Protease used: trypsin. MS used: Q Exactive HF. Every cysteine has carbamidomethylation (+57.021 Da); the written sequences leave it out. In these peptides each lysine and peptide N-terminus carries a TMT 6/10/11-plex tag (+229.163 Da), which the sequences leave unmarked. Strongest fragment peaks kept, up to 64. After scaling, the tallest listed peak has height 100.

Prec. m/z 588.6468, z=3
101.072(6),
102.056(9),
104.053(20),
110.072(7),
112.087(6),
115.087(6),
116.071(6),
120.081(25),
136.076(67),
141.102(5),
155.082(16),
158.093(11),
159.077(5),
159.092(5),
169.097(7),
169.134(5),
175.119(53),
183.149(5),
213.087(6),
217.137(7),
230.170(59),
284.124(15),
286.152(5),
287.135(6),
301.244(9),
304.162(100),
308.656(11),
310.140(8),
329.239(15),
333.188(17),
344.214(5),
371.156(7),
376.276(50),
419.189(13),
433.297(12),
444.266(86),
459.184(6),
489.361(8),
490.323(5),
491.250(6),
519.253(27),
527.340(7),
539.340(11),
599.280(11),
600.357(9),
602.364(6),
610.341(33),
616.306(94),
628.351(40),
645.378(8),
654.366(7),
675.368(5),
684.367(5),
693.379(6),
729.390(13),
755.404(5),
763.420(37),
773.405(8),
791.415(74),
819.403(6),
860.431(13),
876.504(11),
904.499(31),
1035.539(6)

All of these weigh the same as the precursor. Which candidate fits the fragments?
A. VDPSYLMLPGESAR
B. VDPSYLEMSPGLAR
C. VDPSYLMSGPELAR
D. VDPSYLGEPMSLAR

A, peptide VDPSYLMLPGESAR. Matches (b and y ions) = 13 for A, 8 for B, 9 for C and 7 for D.

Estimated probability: 99%
Peaks accounted for:
mz,ion
102.056,immonium E
104.053,immonium M
112.087,immonium R-NH3
136.076,immonium Y
155.082,internal PG
158.093,y1-NH3
159.077,internal SA
175.119,y1
213.087,internal DP
230.170,intact tag
284.124,internal PGE
301.244,a1
308.656,y6++
329.239,b1
333.188,y3
371.156,internal PGES
444.266,b2
519.253,y5
599.280,y6-NH3
600.357,a4
610.341,b4-H2O
616.306,y6
628.351,b4
729.390,y7
763.420,a5
773.405,b5-H2O
791.415,b5
860.431,y8
876.504,a6
904.499,b6
1035.539,b7